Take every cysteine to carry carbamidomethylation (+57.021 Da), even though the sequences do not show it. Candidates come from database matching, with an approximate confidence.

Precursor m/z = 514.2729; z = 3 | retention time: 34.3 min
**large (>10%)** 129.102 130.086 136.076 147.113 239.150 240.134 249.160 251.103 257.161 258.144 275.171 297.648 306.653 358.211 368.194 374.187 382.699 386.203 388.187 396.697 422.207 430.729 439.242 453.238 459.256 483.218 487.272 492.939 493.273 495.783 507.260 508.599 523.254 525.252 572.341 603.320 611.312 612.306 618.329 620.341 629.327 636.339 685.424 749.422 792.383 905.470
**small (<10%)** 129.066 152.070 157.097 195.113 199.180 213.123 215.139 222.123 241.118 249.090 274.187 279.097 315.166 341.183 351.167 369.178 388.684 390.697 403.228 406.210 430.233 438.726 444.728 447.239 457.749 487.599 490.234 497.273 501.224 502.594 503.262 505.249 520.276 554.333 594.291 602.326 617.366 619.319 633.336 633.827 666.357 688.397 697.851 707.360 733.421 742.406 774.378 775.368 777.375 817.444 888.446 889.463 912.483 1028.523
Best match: KEQKDYLLTM[Oxidation]QK (confident)
Chemical formula: C67H113N17O22S | Theoretical neutral mass: 1539.7967 Da | Precursor error: +0.1 ppm | Share of listed intensity explained: 63% | Bonds covered: 9 of 11 | Species: Homo sapiens | Measured neutral mass: 1539.797 Da | Residues the ladder does not order: K1-E2, K4-D5
Peak identities: 129.102 -> y1-H2O; 636.339 -> y5; 523.254 -> y4; 572.341 -> y5-CH4SO; 136.076 -> immonium Y; 459.256 -> y4-CH4SO; 240.134 -> b2-H2O; 258.144 -> b2; 508.599 -> prec-NH3³⁺; 422.207 -> y3; 275.171 -> y2; 749.422 -> y6; 257.161 -> y2-H2O; 905.470 -> b7; 685.424 -> y6-CH4SO; 147.113 -> y1; 611.312 -> b5-H2O; 251.103 -> int. DY-CO; 629.327 -> b5; 792.383 -> b6; 306.653 -> b5-NH3²⁺; 358.211 -> a3; 130.086 -> y1-NH3; 368.194 -> b3-H2O; 386.203 -> b3; 618.329 -> y5-H2O; 493.273 -> prec-CH4SO³⁺+i; 388.187 -> b6-NH3²⁺; 396.697 -> b6²⁺; 492.939 -> prec-CH4SO³⁺; 453.238 -> b7²⁺; 633.827 -> b10²⁺; 279.097 -> int. DY; 241.118 -> b2-NH3; 912.483 -> y7; 369.178 -> b3-NH3; 775.368 -> b6-NH3; 249.090 -> int. TM[Oxidation]; 490.234 -> int. LTM[Oxidation]Q; 444.728 -> b7-NH3²⁺; 315.166 -> b5²⁺; 497.273 -> b4-NH3; 697.851 -> b11²⁺; 520.276 -> int. KDYL; 633.336 -> y10-H2O²⁺; 505.249 -> y4-H2O; 774.378 -> b6-H2O; 888.446 -> b7-NH3; 215.139 -> int. LT

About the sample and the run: Species sampled: Homo sapiens. Fragmentation by HCD.